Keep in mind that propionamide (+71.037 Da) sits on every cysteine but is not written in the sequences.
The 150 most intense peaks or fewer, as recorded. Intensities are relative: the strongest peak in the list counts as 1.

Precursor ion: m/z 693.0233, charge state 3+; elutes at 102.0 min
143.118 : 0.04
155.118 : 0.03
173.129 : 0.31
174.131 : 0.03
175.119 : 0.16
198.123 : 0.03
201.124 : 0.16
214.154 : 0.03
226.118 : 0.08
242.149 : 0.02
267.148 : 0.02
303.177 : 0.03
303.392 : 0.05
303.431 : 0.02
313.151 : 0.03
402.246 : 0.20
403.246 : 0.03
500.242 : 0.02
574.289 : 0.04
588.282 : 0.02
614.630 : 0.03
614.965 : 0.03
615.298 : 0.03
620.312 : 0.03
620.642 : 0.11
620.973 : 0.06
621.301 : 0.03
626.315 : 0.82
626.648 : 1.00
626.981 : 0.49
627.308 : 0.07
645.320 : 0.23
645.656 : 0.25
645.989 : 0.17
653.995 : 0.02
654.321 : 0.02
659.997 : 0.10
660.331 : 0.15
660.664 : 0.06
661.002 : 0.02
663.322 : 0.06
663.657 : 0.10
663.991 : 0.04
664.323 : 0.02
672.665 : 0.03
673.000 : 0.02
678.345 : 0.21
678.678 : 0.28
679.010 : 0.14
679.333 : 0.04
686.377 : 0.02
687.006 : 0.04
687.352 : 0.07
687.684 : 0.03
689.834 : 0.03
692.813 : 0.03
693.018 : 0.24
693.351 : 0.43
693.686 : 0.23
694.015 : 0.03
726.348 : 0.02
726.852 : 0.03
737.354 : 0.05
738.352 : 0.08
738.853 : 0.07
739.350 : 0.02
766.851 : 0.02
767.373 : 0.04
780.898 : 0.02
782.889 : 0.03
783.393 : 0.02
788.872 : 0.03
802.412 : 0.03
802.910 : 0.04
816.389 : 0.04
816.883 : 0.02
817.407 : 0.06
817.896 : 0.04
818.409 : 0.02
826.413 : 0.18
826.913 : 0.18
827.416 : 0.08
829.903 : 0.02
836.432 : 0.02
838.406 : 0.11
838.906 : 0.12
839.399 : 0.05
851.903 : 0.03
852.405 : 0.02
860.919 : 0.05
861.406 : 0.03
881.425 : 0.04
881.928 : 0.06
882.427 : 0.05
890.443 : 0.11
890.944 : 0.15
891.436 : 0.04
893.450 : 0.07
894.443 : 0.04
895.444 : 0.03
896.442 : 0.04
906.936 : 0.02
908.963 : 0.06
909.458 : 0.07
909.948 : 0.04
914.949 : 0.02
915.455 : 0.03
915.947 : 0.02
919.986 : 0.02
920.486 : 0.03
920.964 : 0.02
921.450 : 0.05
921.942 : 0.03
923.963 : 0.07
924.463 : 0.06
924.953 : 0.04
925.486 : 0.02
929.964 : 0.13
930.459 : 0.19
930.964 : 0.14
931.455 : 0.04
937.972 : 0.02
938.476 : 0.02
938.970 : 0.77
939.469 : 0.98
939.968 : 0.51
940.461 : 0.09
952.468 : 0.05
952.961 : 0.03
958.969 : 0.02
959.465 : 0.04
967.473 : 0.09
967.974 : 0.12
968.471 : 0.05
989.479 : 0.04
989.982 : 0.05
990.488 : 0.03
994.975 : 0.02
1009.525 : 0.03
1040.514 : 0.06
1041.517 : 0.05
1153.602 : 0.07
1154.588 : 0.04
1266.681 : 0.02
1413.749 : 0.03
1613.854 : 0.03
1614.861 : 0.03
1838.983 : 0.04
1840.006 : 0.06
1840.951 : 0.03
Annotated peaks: nothing assigned
Top hit: not identified

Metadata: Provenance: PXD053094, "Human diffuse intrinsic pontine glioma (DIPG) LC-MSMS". The origin of the sample is Homo sapiens. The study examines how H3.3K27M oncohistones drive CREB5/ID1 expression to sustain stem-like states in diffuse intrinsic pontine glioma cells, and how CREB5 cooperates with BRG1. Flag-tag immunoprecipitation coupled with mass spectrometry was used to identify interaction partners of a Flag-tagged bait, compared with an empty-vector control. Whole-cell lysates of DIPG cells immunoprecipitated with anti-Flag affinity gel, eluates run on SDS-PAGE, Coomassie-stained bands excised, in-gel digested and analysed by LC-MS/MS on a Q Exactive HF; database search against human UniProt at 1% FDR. Experimental condition: material: anti-Flag immunoprecipitate from whole-cell lysate; extract: Flag affinity pull-down, SDS-PAGE gel bands. Digestion was done with trypsin. Measured on Q Exactive HF (HCD).